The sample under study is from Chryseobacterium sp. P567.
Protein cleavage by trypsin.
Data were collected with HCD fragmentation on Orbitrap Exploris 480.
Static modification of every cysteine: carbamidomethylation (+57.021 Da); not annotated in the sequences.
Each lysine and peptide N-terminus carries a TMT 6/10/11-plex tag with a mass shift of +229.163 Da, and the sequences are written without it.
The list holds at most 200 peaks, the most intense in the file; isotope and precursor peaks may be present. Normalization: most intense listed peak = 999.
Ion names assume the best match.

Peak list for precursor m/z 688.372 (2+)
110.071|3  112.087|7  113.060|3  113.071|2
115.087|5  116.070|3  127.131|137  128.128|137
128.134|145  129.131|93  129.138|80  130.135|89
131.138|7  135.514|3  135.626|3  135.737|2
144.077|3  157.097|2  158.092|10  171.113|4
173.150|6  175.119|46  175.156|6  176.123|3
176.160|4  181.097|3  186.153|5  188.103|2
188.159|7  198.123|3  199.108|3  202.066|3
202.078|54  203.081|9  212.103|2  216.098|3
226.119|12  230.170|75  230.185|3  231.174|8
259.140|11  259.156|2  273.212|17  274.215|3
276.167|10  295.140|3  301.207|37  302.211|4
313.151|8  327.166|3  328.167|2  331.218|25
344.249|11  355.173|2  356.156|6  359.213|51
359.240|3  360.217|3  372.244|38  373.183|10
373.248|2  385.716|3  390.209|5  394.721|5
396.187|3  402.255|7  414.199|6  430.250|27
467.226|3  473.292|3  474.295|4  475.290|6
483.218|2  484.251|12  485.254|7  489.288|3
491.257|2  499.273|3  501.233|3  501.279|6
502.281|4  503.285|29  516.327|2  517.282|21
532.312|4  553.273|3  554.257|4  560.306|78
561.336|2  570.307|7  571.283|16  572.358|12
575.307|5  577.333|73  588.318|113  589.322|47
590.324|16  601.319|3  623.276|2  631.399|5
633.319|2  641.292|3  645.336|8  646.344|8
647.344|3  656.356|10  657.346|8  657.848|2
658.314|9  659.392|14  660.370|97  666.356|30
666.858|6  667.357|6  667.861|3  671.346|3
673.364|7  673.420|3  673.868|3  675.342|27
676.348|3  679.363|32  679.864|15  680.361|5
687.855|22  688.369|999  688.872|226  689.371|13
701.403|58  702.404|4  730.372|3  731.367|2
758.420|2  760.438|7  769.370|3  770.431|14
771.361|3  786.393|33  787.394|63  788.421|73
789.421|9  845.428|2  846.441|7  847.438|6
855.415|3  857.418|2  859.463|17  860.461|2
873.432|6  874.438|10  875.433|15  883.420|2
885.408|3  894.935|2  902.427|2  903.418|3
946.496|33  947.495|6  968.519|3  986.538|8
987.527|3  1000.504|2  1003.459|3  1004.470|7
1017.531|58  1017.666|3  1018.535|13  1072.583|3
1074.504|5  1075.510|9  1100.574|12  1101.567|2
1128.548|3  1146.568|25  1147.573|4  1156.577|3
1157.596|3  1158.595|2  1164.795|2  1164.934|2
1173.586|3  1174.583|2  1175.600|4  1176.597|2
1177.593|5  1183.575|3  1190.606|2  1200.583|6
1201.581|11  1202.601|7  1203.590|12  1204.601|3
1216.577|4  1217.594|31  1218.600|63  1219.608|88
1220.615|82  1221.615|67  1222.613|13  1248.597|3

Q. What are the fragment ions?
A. R-NH3 immonium (112.087) | tag reporter (127.131) | tag reporter (128.128) | tag reporter (128.134) | tag reporter (129.131) | tag reporter (129.138) | tag reporter (130.135) | tag reporter (131.138) | y1-NH3+ (158.092) | y1+ (175.119) | y1+ M+1 (176.123) | whole tag (230.170) | whole tag M+1 (231.174) | y2-NH3+ (259.140) | y2+ (276.167) | internal-PTN-H2O (295.140) | internal-PTN (313.151) | a1+ (331.218) | b1+ (359.213) | b1+ M+1 (360.217) | y3-NH3+ (373.183) | y3+ (390.209) | y7++ (394.721) | a2+ (402.255) | internal-PTNT (414.199) | b2+ (430.250) | a3+ (489.288) | y4+ (491.257) | b3-H2O+ (499.273) | b3+ (517.282) | b4-H2O+ (570.307) | y5-NH3+ (571.283) | b4+ (588.318) | b4+ M+1 (589.322) | b4+ M+2 (590.324) | y6-NH3+ (658.314) | y6+ (675.342) | y6+ M+1 (676.348) | p-H2O++ (679.363) | p-H2O++ M+1 (679.864) | p-H2O++ M+2 (680.361) | p++ (688.369) | p++ M+1 (688.872) | p++ M+2 (689.371) | b5+ (701.403) | b5+ M+1 (702.404) | b6-H2O+ (770.431) | y8+ (859.463) | y8+ M+1 (860.461) | y9+ (946.496) | y9+ M+1 (947.495) | b8-H2O+ (968.519) | b8+ (986.538) | y10-NH3+ (1000.504) | y10+ (1017.531) | y10+ M+1 (1018.535) | a9+ (1072.583) | b9+ (1100.574)

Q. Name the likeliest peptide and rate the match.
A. EASAISPTNTR
Chance of being right: 99%
Not ruled out: -

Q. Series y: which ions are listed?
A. y1, y2, y3, y4, y6, y7, y8, y9 and y10.

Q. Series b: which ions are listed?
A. b1, b2, b3, b4, b5, b8 and b9.